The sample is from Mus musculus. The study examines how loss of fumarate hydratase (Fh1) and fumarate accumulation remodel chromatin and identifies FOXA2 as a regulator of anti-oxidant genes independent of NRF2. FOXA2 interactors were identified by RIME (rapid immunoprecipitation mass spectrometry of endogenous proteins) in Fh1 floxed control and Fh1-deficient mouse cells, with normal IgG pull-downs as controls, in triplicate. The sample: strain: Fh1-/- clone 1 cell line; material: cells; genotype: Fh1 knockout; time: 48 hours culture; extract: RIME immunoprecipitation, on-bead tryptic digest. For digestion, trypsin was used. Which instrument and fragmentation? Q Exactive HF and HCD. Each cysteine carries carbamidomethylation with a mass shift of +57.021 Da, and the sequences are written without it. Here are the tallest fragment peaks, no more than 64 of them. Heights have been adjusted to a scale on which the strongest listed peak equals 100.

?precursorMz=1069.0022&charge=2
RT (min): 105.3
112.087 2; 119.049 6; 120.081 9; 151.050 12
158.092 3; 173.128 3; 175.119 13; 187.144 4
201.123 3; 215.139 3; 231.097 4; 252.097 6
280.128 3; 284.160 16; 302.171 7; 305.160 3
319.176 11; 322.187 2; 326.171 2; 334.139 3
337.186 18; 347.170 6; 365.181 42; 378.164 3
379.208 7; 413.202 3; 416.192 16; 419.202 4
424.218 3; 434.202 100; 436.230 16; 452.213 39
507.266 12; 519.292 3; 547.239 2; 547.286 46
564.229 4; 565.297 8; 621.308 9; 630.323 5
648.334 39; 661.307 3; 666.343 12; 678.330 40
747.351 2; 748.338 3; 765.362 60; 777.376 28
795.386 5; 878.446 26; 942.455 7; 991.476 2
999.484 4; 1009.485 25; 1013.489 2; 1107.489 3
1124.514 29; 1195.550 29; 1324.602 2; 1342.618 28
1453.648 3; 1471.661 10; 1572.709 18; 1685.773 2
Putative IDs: not identified
Precursor neutral mass: 2135.990 Da